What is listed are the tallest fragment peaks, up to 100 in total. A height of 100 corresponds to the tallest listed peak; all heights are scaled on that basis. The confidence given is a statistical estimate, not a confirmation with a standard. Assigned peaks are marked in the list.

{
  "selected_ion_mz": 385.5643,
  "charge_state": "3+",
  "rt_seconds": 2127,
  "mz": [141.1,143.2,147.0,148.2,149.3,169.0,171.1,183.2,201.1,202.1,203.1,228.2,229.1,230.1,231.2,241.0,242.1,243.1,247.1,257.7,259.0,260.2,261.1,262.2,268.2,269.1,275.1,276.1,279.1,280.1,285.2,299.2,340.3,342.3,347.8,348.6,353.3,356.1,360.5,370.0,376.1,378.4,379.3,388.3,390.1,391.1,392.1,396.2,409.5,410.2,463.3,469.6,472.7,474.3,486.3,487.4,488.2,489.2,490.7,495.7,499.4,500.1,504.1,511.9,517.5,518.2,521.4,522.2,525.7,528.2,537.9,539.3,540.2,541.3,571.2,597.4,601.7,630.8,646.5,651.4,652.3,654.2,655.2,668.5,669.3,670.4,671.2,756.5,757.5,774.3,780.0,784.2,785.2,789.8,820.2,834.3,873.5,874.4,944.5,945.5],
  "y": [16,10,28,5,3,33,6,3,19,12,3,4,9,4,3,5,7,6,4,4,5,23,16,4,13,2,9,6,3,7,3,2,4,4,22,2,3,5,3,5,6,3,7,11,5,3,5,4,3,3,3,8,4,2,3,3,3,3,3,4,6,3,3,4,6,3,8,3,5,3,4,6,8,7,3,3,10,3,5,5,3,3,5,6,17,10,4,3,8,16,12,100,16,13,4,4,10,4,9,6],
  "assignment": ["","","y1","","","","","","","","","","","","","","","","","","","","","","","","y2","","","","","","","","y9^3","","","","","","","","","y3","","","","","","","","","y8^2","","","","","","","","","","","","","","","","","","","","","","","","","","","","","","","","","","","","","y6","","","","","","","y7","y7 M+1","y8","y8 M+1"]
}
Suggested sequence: IPAVQEEIKK
Confidence: 99%
Molecular formula: C52H91N13O16
Precursor error: +0.3 ppm
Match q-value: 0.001
Precursor neutral mass: 1153.671 Da

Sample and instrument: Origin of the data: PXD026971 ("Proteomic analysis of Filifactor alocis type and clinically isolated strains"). The sample was taken from Filifactor alocis. Sample conditions: material: cells; medium: fastidious anaerobe agar; time: 3 days; extract: tryptic digest (PreOmics iST). The sample was digested using trypsin. Fragmentation was carried out by HCD, with Orbitrap Fusion as the instrument. The fragment scans are low resolution (about ±0.5 m/z).